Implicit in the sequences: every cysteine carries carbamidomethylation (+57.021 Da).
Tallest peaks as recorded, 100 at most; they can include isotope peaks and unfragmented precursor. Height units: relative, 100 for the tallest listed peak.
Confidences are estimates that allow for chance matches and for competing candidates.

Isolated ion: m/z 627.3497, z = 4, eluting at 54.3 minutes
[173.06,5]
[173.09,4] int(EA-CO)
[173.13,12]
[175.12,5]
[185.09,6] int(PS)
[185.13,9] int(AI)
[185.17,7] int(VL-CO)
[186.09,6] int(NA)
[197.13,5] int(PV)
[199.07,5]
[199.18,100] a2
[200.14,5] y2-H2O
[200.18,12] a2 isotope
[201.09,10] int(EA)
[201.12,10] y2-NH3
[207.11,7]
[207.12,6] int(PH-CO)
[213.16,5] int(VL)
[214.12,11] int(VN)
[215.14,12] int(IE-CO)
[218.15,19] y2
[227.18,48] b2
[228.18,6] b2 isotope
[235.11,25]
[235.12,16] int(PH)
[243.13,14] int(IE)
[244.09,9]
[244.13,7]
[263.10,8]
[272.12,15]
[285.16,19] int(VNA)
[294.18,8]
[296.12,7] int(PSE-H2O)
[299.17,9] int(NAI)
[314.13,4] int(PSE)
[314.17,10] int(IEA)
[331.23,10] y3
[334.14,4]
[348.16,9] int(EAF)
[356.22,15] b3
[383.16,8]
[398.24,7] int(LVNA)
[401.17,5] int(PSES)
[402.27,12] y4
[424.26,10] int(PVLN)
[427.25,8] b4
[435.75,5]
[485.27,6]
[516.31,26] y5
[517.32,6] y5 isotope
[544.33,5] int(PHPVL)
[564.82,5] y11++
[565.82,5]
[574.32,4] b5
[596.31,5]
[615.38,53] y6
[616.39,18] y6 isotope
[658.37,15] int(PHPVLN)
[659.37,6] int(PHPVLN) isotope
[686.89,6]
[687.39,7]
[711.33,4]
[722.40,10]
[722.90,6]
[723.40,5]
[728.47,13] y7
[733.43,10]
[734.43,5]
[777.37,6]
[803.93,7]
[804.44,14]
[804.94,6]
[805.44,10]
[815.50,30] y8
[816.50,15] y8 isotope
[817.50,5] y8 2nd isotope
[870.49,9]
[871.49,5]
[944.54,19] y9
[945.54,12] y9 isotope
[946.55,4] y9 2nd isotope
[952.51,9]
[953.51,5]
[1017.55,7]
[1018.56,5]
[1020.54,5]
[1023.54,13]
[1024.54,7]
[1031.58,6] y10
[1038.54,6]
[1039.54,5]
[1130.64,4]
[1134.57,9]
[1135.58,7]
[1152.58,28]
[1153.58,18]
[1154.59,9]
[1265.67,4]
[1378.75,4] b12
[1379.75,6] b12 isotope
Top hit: IIEAFFPHPVLNPSESLVNAIAK
Match probability: 0.99
Chemical formula: C118H184N28O32
Precursor mass error: +2.6 ppm
Explained intensity: 64%
Bonds covered: 14 of 22
Protein's organism: Aliivibrio salmonicida
Precursor neutral mass: 2505.370 Da
Order taken from the database: F6-N12, A22-K23
Probably co-isolated: DGVYALELFHGPTLAFK (3+), giving 173.06 [b2] | 272.12 [b3] | 294.18 [y2] | 733.43 [y7] | 870.49 [y8] | 1017.55 [y9] | 1130.64 [y10]

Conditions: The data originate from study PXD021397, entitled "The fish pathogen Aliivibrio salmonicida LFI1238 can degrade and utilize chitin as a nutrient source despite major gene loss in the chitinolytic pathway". In terms of species, the sample is from Aliivibrio salmonicida LFI1238. The sample: strain: LFI1238; medium: minimal medium with 1% beta-chitin as sole carbon source; time: mid-exponential phase. The protease used was trypsin. Spectra from Q Exactive, fragmentation method HCD.